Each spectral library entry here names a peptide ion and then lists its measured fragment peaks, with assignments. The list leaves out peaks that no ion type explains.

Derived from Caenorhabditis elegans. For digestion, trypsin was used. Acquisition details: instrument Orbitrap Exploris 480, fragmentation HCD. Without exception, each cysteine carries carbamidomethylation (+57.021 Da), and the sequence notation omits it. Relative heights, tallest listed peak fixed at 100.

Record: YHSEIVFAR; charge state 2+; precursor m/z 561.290
120.080/11% imm. F
136.075/31% imm. Y
175.118/13% y1
225.096/4% int HS
273.133/21% a2
301.128/66% b2
370.148/3% b3-H2O
376.197/4% y3-NH3
388.160/5% b3
393.224/3% y3
470.751/20% y8-H2O 2+
479.757/32% y8 2+
492.291/4% y4
552.279/12% prec-H2O 2+
605.381/9% y5
734.419/17% y6
803.439/4% y7-H2O
821.447/100% y7
Match confidence: 99%

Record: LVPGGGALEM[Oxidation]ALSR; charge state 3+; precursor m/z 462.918
175.118/20% y1
185.164/100% a2
212.102/13% int PGG
213.158/25% b2
243.107/18% int GGGA
262.148/30% y2
265.158/18% y5-CH4SO 2+
269.124/20% int PGGG
297.155/9% y5 2+
340.159/54% int PGGGA
375.233/39% y3
446.270/77% y4
453.242/38% int PGGGAL
529.304/31% y5-CH4SO
555.796/22% y12-CH4SO 2+
587.792/30% y12 2+
593.303/37% y5
658.348/15% y6-CH4SO
722.347/19% y6
835.429/8% y7
956.517/9% y10-CH4SO
1013.533/20% y11-CH4SO
1020.515/8% y10
1077.533/16% y11
Match confidence: 99%

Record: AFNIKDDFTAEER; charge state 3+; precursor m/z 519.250
120.080/100% imm. F
175.117/16% y1
191.117/63% a2
219.112/17% b2
262.118/7% int FN
304.160/21% y2
333.150/11% b3
433.202/26% y3
504.238/46% y4
546.749/5% y9-H2O 2+
555.754/17% y9 2+
587.280/6% y5-H2O
605.286/29% y5
612.294/6% y10 2+
660.313/4% y11-H2O 2+
660.808/6% y11-NH3 2+
669.317/15% y11 2+
742.851/4% y12 2+
752.357/9% y6
804.388/14% b7
867.382/10% y7
951.455/6% b8
964.409/5% y8-H2O
982.402/21% y8
1110.508/16% y9
Match confidence: 99%